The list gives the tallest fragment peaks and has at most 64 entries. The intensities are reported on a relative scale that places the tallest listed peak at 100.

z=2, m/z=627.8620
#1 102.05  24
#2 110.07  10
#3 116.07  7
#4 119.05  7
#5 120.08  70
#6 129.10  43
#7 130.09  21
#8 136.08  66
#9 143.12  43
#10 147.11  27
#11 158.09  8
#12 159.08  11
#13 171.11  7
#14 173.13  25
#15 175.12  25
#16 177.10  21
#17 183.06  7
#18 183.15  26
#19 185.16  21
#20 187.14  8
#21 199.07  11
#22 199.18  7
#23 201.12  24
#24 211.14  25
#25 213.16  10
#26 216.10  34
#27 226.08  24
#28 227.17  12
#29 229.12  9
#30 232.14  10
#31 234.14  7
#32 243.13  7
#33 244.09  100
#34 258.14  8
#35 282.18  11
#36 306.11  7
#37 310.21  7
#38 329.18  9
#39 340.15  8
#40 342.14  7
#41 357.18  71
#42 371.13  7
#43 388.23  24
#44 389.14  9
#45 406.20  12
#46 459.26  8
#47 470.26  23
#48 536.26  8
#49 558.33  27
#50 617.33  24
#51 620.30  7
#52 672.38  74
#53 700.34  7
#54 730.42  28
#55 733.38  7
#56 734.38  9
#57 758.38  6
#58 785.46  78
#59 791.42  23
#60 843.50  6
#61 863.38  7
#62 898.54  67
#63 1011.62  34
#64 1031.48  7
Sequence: NELLINGLGVGR
Confidence in the match: near certain
PTMs: none; Calculated mass: 1253.7092 Da; Explained intensity: 52%; Backbone bonds with an ion: 8 of 11; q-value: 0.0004; Source protein: Actin-binding protein F (abpF, Q54ET6); Residues: 912-923; Organism: Dictyostelium discoideum; Residues whose order the peaks leave open: N1-E2, G7-L8, G9-V10
Ions assigned:
175.12 → y1
232.14 → y2
388.23 → y4
558.33 → y6
672.38 → y7
785.46 → y8
898.54 → y9
1011.62 → y10
244.09 → b2
357.18 → b3
470.26 → b4
158.09 → y1-17
226.08 → b2-18
340.15 → b3-17
216.10 → a2
329.18 → a3
143.12 → int. GL-28
171.11 → int. GL
199.18 → int. LL-28
227.17 → int. LL
243.13 → int. EL
102.05 → E immonium

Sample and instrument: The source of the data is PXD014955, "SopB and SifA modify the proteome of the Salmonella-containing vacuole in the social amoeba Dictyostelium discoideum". Species in the dataset: Dictyostelium discoideum and Salmonella enterica subsp. enterica serovar Typhimurium str. 14028S. Conditions of this sample: fraction: gel slice 3. Digestion was done with trypsin. MS instrument: Q Exactive | fragmentation: HCD.